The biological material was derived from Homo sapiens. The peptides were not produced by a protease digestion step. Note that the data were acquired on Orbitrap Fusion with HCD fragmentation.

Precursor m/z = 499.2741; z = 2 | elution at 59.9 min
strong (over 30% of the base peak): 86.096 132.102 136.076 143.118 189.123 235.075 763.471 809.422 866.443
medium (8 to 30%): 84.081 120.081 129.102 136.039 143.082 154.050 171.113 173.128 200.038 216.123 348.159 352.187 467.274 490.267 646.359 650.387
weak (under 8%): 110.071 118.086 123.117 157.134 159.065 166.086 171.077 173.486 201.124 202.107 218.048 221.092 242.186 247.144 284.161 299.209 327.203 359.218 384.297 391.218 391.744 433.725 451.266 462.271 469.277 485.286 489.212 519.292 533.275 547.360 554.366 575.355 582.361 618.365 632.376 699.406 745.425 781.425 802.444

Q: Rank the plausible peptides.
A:
#1 TM[Oxidation]VKGLYGI (high)

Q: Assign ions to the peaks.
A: {"imm K-17": 84.081, "imm L/I": 86.096, "y_1": 132.102, "imm Y": 136.076, "y_2-18": 171.113, "y_2": 189.123, "a_2": 221.092, "b_3-64": 284.161, "int(KGL)": 299.209, "b_3": 348.159, "y_3": 352.187, "b_8^2": 433.725, "int(KGLY)": 462.271, "prec-64^2": 467.274, "b_5-64": 469.277, "prec-18^2": 490.267, "b_5": 533.275, "b_6-64": 582.361, "a_6": 618.365, "b_6": 646.359, "y_6": 650.387, "b_7-64": 745.425, "a_7": 781.425, "b_8-64": 802.444, "b_7": 809.422, "b_8": 866.443}

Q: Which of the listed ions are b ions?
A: b3, b5, b6, b7 and b8.